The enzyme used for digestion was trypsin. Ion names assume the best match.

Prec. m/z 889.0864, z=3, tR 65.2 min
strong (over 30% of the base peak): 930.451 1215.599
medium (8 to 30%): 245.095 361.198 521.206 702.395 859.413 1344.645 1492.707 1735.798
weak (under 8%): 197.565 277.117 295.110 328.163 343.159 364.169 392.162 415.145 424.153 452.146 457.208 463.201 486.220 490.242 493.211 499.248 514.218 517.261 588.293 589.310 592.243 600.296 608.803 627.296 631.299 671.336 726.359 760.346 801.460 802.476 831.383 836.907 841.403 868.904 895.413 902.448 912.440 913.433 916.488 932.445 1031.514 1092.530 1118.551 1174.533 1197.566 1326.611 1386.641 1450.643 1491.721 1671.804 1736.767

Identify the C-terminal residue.
Residue: arginine (R).

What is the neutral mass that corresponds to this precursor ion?
2664.237 Da. Working: subtract the proton mass 1.00728 from the m/z, then multiply by 3.

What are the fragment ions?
[(361.198, "y2 +WR"), (490.242, "y3 +E"), (589.310, "y4 +V"), (702.395, "y5 +I"), (801.460, "y6 +V"), (916.488, "y7 +D"), (1031.514, "y8 +D"), (1118.551, "y9 +S"), (1215.599, "y10 +P"), (1344.645, "y11 +E"), (1491.721, "y12 +F"), (1735.798, "y14 +PM(+15.99)"), (517.261, "b5"), (631.299, "b6 +N"), (760.346, "b7 +E"), (859.413, "b8 +V"), (930.451, "b9 +A"), (1174.533, "b11 +PM(+15.99)"), (1450.643, "b13 +FE"), (1671.804, "y14-CH4SO"), (895.413, "y15-NH3(2+)"), (499.248, "b5-H2O"), (841.403, "b8-H2O"), (912.440, "b9-H2O"), (913.433, "b9-NH3"), (245.095, "int. PM(+15.99)"), (277.117, "int. FE"), (295.110, "int. M(+15.99)F"), (343.159, "int. NEV"), (392.162, "int. PM(+15.99)F"), (415.145, "int. PSDD"), (424.153, "int. M(+15.99)FE"), (463.201, "int. APM(+15.99)F"), (521.206, "int. PM(+15.99)FE"), (627.296, "int. PSDDVI")]

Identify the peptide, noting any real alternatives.
TGTKENEVAPM(+15.99)FEPSDDVIVEWR
Reliability: confident, 99%

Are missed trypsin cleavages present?
Missed after K4; count 1.

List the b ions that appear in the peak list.
b5, b6, b7, b8, b9, b11 and b13.

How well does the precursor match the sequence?
Expected m/z 889.0865; deviation -0.1 ppm.